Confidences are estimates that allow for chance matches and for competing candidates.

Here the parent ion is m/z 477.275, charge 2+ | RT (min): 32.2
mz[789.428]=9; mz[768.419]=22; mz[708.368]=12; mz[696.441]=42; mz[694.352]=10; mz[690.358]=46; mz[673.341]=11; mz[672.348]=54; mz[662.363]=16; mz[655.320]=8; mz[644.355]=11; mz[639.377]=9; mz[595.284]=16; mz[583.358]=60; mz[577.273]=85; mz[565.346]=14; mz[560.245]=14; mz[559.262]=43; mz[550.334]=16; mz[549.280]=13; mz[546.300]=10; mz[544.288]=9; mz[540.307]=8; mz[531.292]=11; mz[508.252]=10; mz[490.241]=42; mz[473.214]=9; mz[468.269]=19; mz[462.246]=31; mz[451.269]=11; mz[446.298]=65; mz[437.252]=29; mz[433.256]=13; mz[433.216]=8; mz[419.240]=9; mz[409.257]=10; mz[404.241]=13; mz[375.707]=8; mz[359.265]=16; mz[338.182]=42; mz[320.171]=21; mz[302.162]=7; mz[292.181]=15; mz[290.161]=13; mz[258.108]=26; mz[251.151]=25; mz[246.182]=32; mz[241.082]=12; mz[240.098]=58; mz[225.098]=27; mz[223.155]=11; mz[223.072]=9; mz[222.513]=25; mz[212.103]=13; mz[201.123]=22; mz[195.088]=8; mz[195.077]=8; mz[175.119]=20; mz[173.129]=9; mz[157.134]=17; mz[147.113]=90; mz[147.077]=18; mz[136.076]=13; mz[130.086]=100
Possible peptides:
- EQLHSLVK	99%
Mods: none
Molecular formula: C42H72N12O13
Calculated mass: 952.5342 Da
Matched intensity: 66%
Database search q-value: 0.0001
Protein match: RNA-binding protein C660.15 family (KK1_005828, A0A151U1K8)
Position in protein: 130-137
Protein's organism: Cajanus cajan
Measured neutral mass: 952.535 Da
Order not fixed by the main ion series: E1-Q2
Fragment annotation: 130.086 (y(1)-NH3); 147.113 (y(1)); 577.273 (b(5)-H2O); 446.298 (y(4)); 583.358 (y(5)); 240.098 (b(2)-H2O); 690.358 (b(6)-H2O); 338.182 (int(LHS)); 696.441 (y(6)); 490.241 (b(4)-H2O); 246.182 (y(2)); 437.252 (int(HSLV)); 225.098 (int(HS)); 258.108 (b(2)); 251.151 (int(LH)); 201.123 (int(SL)); 320.171 (int(LHS-H2O)); 468.269 (precursor-H2O²⁺); 359.265 (y(3)); 595.284 (b(5)); 292.181 (y(5)²⁺); 565.346 (y(5)-H2O); 404.241 (y(7)-NH3²⁺); 241.082 (b(2)-NH3); 708.368 (b(6)); 223.155 (int(LH-CO)); 451.269 (int(LHSL)); 508.252 (b(4)); 173.129 (int(SL-CO)); 789.428 (b(7)-H2O)

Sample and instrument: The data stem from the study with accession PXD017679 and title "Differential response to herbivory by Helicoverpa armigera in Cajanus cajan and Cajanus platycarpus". The sample was obtained from Cajanus cajan. Experimental condition: material: leaf. Protein digestion was performed with trypsin. Which instrument? Q Exactive HF.